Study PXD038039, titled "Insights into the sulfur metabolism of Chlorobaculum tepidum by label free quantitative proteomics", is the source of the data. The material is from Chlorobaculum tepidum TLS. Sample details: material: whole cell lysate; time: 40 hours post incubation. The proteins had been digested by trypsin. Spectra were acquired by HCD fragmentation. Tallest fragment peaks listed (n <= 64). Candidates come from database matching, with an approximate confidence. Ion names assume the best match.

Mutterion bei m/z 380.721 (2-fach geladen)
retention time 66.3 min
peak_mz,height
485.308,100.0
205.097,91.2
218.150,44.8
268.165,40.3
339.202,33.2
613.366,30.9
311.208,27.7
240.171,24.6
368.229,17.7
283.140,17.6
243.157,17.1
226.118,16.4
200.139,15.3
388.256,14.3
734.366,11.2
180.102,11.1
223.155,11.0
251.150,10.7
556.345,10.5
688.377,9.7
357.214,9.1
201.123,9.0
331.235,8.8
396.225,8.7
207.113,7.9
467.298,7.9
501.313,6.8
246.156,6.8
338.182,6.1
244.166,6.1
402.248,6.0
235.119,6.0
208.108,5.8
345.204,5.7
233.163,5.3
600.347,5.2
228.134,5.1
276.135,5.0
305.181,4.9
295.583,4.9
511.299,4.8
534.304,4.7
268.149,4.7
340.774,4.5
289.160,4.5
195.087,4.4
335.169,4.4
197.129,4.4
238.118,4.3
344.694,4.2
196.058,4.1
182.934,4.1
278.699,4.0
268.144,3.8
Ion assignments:
218.150,y_2
331.235,y_3
388.256,y_4
485.308,y_5
243.157,y_5²⁺
556.345,y_6
613.366,y_7
205.097,b_2
276.135,b_3
200.139,y_2-H2O
201.123,y_2-NH3
226.118,internal GAP
268.165,internal PGI
283.140,internal GAPG
339.202,internal APGI
What it could be: {"FGAPGIAK": "99%"}
Modifications: none | Matched intensity: 61% | Backbone bonds with an ion: 6 of 7 | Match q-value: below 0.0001 | Protein match: Precorrin-6y c5,15-methyltransferase, decarboxylating (cbiET, Q8KFE1) | Organism: Chlorobaculum tepidum | Precursor neutral mass: 759.427 Da | Order taken from the database: A7-K8